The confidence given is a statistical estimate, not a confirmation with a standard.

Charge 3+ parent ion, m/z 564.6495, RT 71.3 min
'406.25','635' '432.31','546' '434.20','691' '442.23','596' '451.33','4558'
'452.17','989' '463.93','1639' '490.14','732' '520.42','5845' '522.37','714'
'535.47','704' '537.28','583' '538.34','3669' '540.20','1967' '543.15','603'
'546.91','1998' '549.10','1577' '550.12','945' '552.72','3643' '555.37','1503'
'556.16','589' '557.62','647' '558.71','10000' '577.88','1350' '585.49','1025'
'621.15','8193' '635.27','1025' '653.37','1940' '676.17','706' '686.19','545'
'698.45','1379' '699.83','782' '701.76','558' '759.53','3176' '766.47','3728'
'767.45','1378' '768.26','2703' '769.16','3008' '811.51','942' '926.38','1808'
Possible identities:
1) (tmtpro)-ETYLDLDSK(tmtpro) (prob. 0.99)
PTMs: a TMTpro tag on the N-terminus and a TMTpro tag on K9
Molecular formula: C63[13C]14H124N12[15N]4O25
Calculated monoisotopic mass: 1690.9275 Da
Matched intensity: 51%
Bonds covered: 7 of 8
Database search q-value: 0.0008
From protein: Structural maintenance of chromosomes protein 6 (SMC6, Q96SB8)
Protein positions: 900-908
Taxon: Homo sapiens
Precursor neutral mass: 1690.927 Da
Ions assigned: 558.71 is p-18^3, 520.42 is b6^2, 451.33 is y1, 766.47 is y4, 538.34 is y2, 653.37 is y3, 926.38 is b5, 463.93 is b5^2, 698.45 is b3, 767.45 is y4 13C, 577.88 is b7^2, 452.17 is y1 13C, 811.51 is b4, 434.20 is b1, 432.31 is y5-18^2

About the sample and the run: Organism(s): Homo sapiens. Conditions of this sample: material: cultured cells; health: pancreatic ductal adenocarcinoma (KRAS mutant); extract: total peptides (global proteome); multiplexed conditions: SCH772984 1 uM vs vehicle (DMSO), 1 h and 24 h; fraction: 16. Protein cleavage by trypsin. Acquisition: CID on Orbitrap Fusion Lumos. The fragment scans are low resolution (about ±0.5 m/z).